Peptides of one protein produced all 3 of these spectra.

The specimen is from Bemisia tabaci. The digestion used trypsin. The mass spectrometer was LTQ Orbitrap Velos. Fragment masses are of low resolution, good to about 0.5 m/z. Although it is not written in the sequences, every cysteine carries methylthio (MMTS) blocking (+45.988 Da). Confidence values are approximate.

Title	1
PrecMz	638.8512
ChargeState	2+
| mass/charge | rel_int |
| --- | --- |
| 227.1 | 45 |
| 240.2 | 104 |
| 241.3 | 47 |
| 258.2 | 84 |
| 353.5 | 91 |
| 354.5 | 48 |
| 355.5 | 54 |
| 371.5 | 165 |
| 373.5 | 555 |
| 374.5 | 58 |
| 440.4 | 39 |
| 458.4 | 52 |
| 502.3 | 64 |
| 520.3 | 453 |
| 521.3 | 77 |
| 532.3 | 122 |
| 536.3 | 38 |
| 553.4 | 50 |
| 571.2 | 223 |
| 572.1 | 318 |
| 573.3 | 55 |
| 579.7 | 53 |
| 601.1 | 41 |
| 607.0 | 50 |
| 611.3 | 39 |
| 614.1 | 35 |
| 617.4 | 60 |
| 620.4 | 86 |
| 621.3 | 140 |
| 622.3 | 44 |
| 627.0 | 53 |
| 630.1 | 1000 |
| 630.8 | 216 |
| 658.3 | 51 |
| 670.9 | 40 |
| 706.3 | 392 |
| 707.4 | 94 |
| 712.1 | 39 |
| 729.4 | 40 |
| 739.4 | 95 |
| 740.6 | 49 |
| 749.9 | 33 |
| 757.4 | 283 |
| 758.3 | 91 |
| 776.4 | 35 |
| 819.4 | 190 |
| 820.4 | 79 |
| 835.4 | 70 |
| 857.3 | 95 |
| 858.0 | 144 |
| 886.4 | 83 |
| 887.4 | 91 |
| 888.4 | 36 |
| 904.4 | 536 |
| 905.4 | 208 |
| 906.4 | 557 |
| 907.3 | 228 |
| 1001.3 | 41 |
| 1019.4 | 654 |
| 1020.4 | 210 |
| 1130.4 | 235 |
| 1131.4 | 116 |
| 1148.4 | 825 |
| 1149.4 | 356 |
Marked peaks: y3 +PEK = 373.5, y4 +F = 520.3, y5 +W = 706.3, y6 +L = 819.4, y7 +S = 906.4, y8 +I = 1019.4, y9 +E = 1148.4, b2 +KE = 258.2, b4 +IS = 458.4, b5 +L = 571.2, b6 +W = 757.4, b7 +F = 904.4, b9 +PE = 1130.4, y4-H2O = 502.3, b2-H2O = 240.2, b5-H2O = 553.4, b6-H2O = 739.4, b7-H2O = 886.4, b7-NH3 = 887.4, a6 = 729.4, precursor-H2O(2+) = 630.1, y3+i = 374.5, y4+i = 521.3, y5+i = 707.4, b6-H2O+i = 740.6, b6+i = 758.3, y6+i = 820.4, b7+i = 905.4, y7+i = 907.3, y8+i = 1020.4, b9+i = 1131.4, y9+i = 1149.4
Peptide matches:
1) KEISLWFPEK (0.99)

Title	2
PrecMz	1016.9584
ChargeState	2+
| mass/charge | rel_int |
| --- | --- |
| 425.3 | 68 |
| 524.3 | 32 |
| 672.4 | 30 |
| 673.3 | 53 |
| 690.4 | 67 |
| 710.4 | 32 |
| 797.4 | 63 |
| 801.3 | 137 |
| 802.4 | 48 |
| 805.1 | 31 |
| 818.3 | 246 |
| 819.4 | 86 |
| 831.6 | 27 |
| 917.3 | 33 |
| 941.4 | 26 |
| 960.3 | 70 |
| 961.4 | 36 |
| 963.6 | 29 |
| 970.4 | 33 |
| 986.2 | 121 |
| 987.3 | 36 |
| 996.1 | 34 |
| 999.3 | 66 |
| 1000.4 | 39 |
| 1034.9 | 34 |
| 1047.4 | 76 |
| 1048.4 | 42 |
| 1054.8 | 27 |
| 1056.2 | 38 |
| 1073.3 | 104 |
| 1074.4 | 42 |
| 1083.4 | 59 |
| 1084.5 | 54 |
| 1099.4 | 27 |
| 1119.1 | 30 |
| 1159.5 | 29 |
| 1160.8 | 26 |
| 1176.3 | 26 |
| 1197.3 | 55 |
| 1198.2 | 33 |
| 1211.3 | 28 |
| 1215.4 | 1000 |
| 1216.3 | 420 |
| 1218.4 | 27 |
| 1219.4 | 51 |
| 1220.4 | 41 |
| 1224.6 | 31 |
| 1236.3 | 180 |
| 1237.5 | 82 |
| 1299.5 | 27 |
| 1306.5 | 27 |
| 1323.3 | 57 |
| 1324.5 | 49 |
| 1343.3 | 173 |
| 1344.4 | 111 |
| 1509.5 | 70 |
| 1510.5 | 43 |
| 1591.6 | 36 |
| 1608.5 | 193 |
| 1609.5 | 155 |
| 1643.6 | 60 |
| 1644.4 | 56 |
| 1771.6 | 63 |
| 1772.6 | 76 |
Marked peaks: y4 = 524.3, y5 +W = 710.4, y6 +S = 797.4, y7 +Y = 960.3, y8 +S = 1047.4, y10 +PA = 1215.4, y11 +Q = 1343.3, y13 +NW = 1643.6, b6 = 818.3, b8 +PA = 986.2, b9 +S = 1073.3, b10 +Y = 1236.3, b11 +S = 1323.3, b12 +W = 1509.5, b13 +V = 1608.5, b14 +Y = 1771.6, y10-H2O = 1197.3, y14-H2O = 1772.6, b5-NH3 = 673.3, b6-NH3 = 801.3, b9-NH3 = 1056.2, b10-H2O = 1218.4, b10-NH3 = 1219.4, b11-NH3 = 1306.5, b13-NH3 = 1591.6, b6-NH3+i = 802.4, b6+i = 819.4, y7+i = 961.4, b8+i = 987.3, y8+i = 1048.4, b9+i = 1074.4, y10-H2O+i = 1198.2, y10+i = 1216.3, b10-NH3+i = 1220.4, b10+i = 1237.5, b11+i = 1324.5, y11+i = 1344.4, b12+i = 1510.5, b13+i = 1609.5, y13+i = 1644.4
Peptide matches:
1) EIFNWQPASYSWVYEN (0.99)

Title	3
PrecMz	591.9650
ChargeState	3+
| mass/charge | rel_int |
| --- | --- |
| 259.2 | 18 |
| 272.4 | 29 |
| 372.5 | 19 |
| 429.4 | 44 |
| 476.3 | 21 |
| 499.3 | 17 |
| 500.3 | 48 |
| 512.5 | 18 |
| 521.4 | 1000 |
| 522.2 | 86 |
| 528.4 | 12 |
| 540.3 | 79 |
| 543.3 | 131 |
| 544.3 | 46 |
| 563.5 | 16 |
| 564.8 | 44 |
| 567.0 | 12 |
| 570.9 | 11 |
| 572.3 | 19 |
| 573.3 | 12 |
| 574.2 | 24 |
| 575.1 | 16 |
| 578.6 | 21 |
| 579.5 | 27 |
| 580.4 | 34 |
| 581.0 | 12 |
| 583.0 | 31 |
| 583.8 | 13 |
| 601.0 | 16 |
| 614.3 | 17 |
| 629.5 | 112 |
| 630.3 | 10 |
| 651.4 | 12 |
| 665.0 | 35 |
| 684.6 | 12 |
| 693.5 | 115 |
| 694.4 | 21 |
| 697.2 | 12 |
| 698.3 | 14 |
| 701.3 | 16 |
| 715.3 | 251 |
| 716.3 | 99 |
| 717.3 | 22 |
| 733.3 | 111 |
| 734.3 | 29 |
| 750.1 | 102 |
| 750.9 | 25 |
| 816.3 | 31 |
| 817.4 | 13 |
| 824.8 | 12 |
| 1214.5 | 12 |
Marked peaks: y5 = 543.3, y5(2+) = 272.4, y8 +DSA = 816.3, y10(2+) +PK = 521.4, y11(2+) +D = 578.6, y12(2+) +T = 629.5, y15(2+) +LGA = 750.1, b7 = 733.3, b7-H2O = 715.3, y14(2+) or b14(2+) = 693.5, y5+i = 544.3, b7+i = 734.3, y8+i = 817.4
Peptide matches:
1) QM(ox)LGATDPKDSAPGTIR (0.99)

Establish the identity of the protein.
Nucleoside diphosphate kinase (BEMITA_LOCUS9747, A0A9P0AE04).

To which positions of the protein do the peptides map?
QMLGATDPKDSAPGTIR (90-106), KEISLWFPEK (129-138), EIFNWQPASYSWVYEN (139-154).

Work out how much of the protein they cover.
Residue count: 43 covered of 154 total (28%).